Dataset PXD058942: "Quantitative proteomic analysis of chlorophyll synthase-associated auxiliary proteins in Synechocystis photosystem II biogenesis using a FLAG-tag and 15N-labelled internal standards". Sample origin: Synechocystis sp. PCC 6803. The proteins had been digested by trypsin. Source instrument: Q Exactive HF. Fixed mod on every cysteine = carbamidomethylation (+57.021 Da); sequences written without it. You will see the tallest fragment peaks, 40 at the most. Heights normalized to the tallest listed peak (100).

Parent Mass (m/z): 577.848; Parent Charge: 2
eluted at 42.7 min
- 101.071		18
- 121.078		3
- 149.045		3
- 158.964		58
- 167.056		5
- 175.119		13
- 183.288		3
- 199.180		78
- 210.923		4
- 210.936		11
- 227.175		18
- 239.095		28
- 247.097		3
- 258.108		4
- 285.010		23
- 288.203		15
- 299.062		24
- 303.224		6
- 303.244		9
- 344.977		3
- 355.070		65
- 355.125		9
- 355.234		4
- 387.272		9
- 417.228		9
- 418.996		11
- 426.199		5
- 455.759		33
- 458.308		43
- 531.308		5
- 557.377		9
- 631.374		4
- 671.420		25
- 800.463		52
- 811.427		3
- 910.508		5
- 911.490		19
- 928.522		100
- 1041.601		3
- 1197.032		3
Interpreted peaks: [(175.12, "y1"), (288.20, "y2"), (387.27, "y3"), (458.31, "y4"), (557.38, "y5"), (671.42, "y6"), (800.46, "y7"), (928.52, "y8"), (1041.60, "y9"), (227.18, "b2"), (355.23, "b3"), (910.51, "y8-H2O"), (911.49, "y8-NH3"), (455.76, "y8-H2O^2+"), (199.18, "a2"), (258.11, "internal QE"), (101.07, "imm. Q")]
ID: LIQENVAVLR
Estimated probability: 90%
Alternative assignments: LIQENVAVIR, probability 10%
These differ only by I and L, which have the same mass.
Chemical formula: C51H91N15O15
Calculated mass: 1153.6819 Da
Matched intensity: 60%
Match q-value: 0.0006
Neutral mass: 1153.681 Da